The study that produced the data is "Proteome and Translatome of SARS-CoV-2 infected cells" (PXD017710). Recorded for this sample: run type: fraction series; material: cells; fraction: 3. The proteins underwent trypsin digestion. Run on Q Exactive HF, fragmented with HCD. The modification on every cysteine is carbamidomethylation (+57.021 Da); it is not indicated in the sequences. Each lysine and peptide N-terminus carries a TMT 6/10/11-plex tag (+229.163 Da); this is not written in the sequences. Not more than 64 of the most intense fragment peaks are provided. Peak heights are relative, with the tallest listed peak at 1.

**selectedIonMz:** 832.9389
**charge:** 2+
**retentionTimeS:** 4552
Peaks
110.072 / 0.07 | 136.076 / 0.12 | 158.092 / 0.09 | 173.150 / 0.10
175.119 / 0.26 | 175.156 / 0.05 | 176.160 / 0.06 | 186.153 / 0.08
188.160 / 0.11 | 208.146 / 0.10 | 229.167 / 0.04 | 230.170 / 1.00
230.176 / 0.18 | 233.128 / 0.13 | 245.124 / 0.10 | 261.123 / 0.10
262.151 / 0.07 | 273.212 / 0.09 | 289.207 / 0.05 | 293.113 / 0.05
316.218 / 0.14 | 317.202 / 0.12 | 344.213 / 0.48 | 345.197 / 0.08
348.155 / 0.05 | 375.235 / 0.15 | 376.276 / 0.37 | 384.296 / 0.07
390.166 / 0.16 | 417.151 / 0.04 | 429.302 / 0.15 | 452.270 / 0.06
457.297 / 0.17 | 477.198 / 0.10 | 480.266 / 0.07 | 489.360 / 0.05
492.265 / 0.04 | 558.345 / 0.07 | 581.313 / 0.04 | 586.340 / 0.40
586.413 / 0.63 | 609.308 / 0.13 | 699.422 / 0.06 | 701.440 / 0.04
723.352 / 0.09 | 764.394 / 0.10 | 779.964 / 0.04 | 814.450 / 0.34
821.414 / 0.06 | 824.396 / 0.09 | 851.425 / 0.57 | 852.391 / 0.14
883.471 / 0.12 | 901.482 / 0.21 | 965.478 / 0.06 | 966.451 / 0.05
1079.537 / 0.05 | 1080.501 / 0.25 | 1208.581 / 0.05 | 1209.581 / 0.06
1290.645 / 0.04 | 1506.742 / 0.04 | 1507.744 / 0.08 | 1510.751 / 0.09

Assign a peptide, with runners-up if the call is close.
NIEIDSPYEISR (99%)

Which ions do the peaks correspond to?
| m/z | ion |
|---|---|
| 136.076 | imm Y |
| 158.092 | y1-NH3 |
| 175.119 | y1 |
| 230.170 | intact tag |
| 233.128 | int. PY-CO |
| 245.124 | y2-NH3 |
| 261.123 | int. PY |
| 262.151 | y2 |
| 293.113 | int. YE |
| 316.218 | a1 |
| 344.213 | b1 |
| 348.155 | int. SPY |
| 375.235 | y3 |
| 390.166 | int. PYE |
| 429.302 | a2 |
| 457.297 | b2 |
| 477.198 | int. SPYE |
| 558.345 | a3 |
| 586.340 | b3 |
| 699.422 | b4 |
| 764.394 | y6 |
| 814.450 | b5 |
| 851.425 | y7 |
| 883.471 | b6-H2O |
| 901.482 | b6 |
| 966.451 | y8 |
| 1079.537 | y9 |
| 1208.581 | y10 |
| 1209.581 | y10 isotope |
| 1290.645 | b9 |

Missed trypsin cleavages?
Missed cleavages: none.